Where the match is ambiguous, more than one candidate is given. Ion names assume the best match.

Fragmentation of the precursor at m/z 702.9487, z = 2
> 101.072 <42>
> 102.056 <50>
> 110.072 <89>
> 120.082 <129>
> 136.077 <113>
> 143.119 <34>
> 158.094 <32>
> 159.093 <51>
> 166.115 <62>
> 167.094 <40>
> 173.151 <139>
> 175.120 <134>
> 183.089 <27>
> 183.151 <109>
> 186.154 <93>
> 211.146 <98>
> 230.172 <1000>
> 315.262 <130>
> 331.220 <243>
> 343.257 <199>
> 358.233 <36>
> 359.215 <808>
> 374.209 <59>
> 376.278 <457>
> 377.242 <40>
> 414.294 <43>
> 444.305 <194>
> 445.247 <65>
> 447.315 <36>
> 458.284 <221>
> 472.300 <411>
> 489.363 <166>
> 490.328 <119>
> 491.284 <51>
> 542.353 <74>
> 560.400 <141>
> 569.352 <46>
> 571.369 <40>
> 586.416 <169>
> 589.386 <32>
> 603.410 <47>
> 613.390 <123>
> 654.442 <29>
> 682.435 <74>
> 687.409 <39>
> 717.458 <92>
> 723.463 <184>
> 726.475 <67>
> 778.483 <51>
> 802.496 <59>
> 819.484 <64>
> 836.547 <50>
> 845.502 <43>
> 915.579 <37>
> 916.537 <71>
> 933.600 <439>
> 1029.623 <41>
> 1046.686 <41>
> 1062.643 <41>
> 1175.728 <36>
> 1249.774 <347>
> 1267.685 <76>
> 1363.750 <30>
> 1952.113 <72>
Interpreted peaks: 102.056: imm(E), 136.077: imm(Y), 183.151: IP-28 internal, 211.146: IP internal, 230.172: intact tag, 331.220: a1, 359.215: b1, 374.209: PIY internal, 376.278: y1, 444.305: a2, 445.247: PIYA internal, 472.300: b2, 489.363: y2, 560.400: y3, 569.352: b3, 654.442: a4, 682.435: b4, 723.463: y4, 836.547: y5, 845.502: b5, 916.537: b6, 933.600: y6, 1029.623: b7, 1046.686: y7
Rank 1: [TMT6plex]-EIPIYALK[TMT6plex] (prob. 0.99)
Precursor mass error: +2.5 ppm | Bond coverage: 7 of 7 | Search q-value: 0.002 | Precursor neutral mass: 1403.883 Da

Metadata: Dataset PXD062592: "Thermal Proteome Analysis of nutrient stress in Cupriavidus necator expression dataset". The sample was taken from Cupriavidus necator H16. Experimental condition: strain: H16; material: cells. Digestion was done with trypsin. The spectra were recorded on Q Exactive. Fragment m/z values are singly charged equivalents where a charge could be assigned, and as recorded otherwise.